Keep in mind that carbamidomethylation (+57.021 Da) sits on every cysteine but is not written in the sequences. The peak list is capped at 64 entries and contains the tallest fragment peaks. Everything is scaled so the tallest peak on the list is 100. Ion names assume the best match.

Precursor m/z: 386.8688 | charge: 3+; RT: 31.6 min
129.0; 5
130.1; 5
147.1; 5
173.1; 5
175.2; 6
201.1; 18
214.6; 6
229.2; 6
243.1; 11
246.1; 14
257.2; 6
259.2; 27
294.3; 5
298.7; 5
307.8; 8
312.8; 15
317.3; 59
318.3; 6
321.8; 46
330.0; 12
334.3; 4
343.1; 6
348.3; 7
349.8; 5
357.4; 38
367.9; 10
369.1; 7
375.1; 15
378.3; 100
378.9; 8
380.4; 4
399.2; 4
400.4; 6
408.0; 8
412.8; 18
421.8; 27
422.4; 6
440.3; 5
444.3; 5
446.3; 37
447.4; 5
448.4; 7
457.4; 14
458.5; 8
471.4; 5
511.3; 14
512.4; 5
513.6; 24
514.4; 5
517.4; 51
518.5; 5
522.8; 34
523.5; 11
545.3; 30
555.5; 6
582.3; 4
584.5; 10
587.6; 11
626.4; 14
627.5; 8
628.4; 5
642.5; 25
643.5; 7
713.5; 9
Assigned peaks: {"175.2": "y1", "246.1": "y2", "317.3": "y3", "446.3": "y4", "517.4": "y5", "259.2": "y5^2", "380.4": "y7^2", "522.8": "y9^2", "400.4": "b4", "257.2": "b5^2", "642.5": "b6", "321.8": "b6^2", "713.5": "b7", "357.4": "b7^2", "421.8": "b8^2", "457.4": "b9^2", "312.8": "b6-18^2", "412.8": "b8-18^2", "447.4": "y4+i", "518.5": "y5+i", "643.5": "b6+i"}
Peptide matches:
1) GGERLEAEAAR: very strong, 99%
Chemical formula: C46H79N17O18
Calculated mass: 1157.5789 Da
Error: +4.9 ppm
Intensity explained: 50%
Bonds covered: 8 of 10
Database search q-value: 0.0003
Protein's organism: Rhizobium leguminosarum
Neutral mass: 1157.585 Da
Order not fixed by the main ion series: E3-R4

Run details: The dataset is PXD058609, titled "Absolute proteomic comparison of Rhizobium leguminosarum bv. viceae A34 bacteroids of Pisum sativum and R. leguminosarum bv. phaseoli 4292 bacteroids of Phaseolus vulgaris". Bacteroids purified from nodules, proteins acetone-precipitated, reduced, alkylated, digested with trypsin/Lys-C, spiked with Hi3 Phos B standard; nanoACQUITY UPLC 100 min gradient, LTQ-Orbitrap. Conditions of this sample: material: root nodule bacteroids. Protease: trypsin. Precursors were fragmented using CID; instrument: LTQ Orbitrap. Expect fragment mass errors of up to 0.5 m/z.